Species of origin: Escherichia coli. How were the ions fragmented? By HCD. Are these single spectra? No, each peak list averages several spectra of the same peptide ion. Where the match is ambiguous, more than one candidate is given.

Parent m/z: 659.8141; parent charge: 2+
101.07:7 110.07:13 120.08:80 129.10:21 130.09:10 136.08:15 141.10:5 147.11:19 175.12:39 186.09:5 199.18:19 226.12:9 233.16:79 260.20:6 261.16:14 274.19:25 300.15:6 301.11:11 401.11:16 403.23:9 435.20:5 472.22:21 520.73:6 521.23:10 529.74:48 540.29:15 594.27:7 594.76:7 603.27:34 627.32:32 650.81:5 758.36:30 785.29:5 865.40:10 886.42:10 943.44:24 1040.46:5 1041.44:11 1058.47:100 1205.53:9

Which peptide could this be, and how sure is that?
- LFN[Deamidated]GQMSHEVR [99%]

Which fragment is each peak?
1058.47 -> y(9), 120.08 -> imm(F), 233.16 -> a(2), 529.74 -> y(9) 2+, 175.12 -> y(1), 603.27 -> y(10) 2+, 627.32 -> y(5), 758.36 -> y(6), 274.19 -> y(2), 943.44 -> y(8), 472.22 -> y(8) 2+, 540.29 -> y(4), 261.16 -> b(2), 110.07 -> imm(H), 301.11 -> N[Deamidated]GQ internal, 1041.44 -> y(9)-NH3, 886.42 -> y(7), 521.23 -> y(9)-NH3 2+, 403.23 -> y(3), 1205.53 -> y(10), 594.76 -> y(10)-NH3 2+, 101.07 -> imm(Q), 594.27 -> y(10)-H2O 2+, 520.73 -> y(9)-H2O 2+, 435.20 -> y(7)-NH3 2+, 1040.46 -> y(9)-H2O, 650.81 -> prec-H2O 2+, 186.09 -> GQ internal